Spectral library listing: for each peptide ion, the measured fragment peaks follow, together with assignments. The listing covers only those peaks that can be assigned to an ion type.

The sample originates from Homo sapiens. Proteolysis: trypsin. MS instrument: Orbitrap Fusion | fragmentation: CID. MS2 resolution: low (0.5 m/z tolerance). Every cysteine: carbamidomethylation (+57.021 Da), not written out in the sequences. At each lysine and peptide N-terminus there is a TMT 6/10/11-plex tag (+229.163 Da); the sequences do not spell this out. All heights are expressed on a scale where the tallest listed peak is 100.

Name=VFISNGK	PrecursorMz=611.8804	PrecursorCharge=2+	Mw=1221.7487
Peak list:
- 895.33|7 y6 13C
- 894.46|100 y6
- 747.41|36 y5
- 676.35|9 b4
- 634.35|65 y4
- 603.20|95 precursor-18(2+)
- 589.18|41 b3
- 561.24|15 a3
- 547.35|12 y3
- 476.19|38 b2
- 448.21|7 a2
- 433.27|14 y2
- 376.18|13 y1
- 329.17|51 b1
- 301.21|25 a1
END
ID confidence: probable, 90%
Also possible: VFLSNGK, unlikely, 10%

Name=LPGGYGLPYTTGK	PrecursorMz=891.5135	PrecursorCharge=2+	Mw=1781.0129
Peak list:
- 1439.76|75 y12
- 1422.75|11 y12-17
- 1065.57|13 y8
- 895.47|100 y6
- 859.45|35 a7
- 775.39|19 b6 13C
- 774.40|31 b6
- 720.77|98 y12(2+)
- 717.34|12 b5
- 636.36|9 y4 13C
- 635.34|18 y4
- 534.33|16 y3
- 517.26|19 y3-17
- 433.24|13 y2
- 376.22|8 y1
- 343.20|70 b1
- 315.20|25 a1
END
ID confidence: confident, 99%